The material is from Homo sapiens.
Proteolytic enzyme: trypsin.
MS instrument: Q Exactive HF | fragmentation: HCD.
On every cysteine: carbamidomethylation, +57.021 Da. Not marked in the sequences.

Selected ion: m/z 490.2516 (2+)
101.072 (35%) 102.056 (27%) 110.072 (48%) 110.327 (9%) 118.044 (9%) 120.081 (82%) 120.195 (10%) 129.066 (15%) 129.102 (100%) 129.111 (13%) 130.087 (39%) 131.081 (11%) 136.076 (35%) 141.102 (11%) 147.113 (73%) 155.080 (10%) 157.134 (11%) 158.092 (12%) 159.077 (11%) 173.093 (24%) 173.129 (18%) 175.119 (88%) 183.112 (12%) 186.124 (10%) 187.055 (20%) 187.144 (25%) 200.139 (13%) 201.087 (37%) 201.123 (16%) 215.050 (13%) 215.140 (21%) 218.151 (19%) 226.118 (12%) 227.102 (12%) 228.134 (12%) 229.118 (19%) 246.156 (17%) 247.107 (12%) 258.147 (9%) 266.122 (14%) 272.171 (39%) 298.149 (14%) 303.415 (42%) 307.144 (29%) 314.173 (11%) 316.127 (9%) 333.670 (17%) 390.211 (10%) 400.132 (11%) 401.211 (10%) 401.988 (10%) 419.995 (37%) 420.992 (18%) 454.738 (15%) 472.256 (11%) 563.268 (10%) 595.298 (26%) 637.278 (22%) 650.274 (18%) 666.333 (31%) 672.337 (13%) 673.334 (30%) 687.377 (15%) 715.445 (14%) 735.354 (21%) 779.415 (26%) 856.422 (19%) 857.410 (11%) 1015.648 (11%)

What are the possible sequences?
AEIAGHEPR (confident, 99%)

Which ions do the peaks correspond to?
175.119 y1, 272.171 y2, 401.211 y3, 595.298 y5, 298.149 y5++, 666.333 y6, 333.670 y6++, 779.415 y7, 390.211 y7++, 454.738 y8++, 201.087 b2, 314.173 b3, 158.092 y1-NH3, 173.093 a2, 102.056 E immonium, 110.072 H immonium

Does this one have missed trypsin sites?
Missed cleavages: none.

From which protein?
Spectrin alpha chain, non-erythrocytic 1 (SPTAN1, Q13813), residues 831 to 839.

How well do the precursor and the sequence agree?
Since the calculated m/z is 490.2514, the error works out to +0.4 ppm.

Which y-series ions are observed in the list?
y1, y2, y3, y5, y6, y7 and y8.